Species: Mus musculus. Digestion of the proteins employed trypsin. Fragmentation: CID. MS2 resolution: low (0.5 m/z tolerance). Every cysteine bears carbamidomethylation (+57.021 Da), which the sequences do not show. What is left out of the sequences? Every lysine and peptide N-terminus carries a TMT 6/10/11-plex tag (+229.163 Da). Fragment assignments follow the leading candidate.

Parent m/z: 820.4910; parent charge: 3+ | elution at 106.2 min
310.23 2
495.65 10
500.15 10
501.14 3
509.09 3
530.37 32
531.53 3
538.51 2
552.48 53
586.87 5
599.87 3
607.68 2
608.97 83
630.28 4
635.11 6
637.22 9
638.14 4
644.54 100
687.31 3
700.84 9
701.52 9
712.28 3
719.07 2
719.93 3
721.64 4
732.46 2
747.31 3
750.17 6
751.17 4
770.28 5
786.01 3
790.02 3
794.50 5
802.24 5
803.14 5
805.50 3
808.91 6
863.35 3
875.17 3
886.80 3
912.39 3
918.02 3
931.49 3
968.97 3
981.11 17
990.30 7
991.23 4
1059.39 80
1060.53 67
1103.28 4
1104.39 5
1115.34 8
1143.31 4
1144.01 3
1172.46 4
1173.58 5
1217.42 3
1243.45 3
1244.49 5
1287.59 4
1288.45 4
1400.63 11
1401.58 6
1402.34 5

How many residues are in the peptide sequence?
A total of 20 residues.

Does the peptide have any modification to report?
No modifications to list.

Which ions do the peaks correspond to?
500.15 (y4) | 637.22 (y5) | 750.17 (y6) | 863.35 (y7) | 1059.39 (y9) | 530.37 (y9++) | 1172.46 (y10) | 586.87 (y10++) | 1243.45 (y11) | 719.07 (b4) | 990.30 (b7) | 495.65 (b7++) | 552.48 (b8++) | 1287.59 (b10) | 644.54 (b10++) | 1400.63 (b11) | 700.84 (b11++) | 802.24 (b5-H2O) | 501.14 (y4 M+1) | 638.14 (y5 M+1) | 991.23 (b7 M+1) | 1060.53 (y9 M+1) | 1401.58 (b11 M+1)

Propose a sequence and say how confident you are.
WTTTTLGLLAIPVIIHPIDR
Conf.: 99%
Not ruled out: none close